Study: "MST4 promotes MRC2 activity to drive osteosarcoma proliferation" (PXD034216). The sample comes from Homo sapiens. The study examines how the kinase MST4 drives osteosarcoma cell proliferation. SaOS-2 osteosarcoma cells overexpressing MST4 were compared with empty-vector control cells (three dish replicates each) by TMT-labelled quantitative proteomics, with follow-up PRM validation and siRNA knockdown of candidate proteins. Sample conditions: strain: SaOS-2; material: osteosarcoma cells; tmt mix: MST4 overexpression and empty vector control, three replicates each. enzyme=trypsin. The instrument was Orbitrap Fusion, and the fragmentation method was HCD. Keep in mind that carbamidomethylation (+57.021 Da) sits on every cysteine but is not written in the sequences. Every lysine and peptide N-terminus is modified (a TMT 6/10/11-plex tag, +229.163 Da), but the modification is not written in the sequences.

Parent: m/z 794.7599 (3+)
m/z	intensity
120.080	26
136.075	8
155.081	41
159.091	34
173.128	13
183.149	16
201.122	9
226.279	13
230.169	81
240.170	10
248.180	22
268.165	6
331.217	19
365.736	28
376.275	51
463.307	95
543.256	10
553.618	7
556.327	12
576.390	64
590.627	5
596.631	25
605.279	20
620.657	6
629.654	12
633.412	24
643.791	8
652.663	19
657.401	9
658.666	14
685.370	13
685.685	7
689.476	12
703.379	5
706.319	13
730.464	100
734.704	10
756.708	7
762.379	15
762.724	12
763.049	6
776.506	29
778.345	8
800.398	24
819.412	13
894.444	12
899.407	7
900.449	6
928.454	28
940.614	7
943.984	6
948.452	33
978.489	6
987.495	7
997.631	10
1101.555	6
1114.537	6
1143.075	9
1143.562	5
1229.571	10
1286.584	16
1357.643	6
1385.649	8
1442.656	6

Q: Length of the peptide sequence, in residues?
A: Residues: 18.

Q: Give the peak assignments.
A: {"376.275": "y1 +K", "463.307": "y2 +S", "576.390": "y3 +L", "633.412": "y4 +G", "730.464": "y5 +P", "365.736": "y5(2+)", "997.631": "y8 +GPI", "331.217": "b1 +T", "556.327": "b3 +PQ", "685.370": "b4 +E", "800.398": "b5 +D", "928.454": "b6 +Q", "1114.537": "b7 +W", "1229.571": "b8 +D", "1286.584": "b9 +G", "1385.649": "b10 +V", "155.081": "internal GP", "173.128": "internal LS-28", "201.122": "internal LS", "268.165": "internal GPI", "159.091": "immonium W", "230.169": "cleaved tag"}

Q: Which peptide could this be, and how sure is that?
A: TPQEDQWDGVGPIPGLSK 0.99

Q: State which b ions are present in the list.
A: b1, b3, b4, b5, b6, b7, b8, b9 and b10.

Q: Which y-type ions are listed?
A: y1, y2, y3, y4, y5 and y8.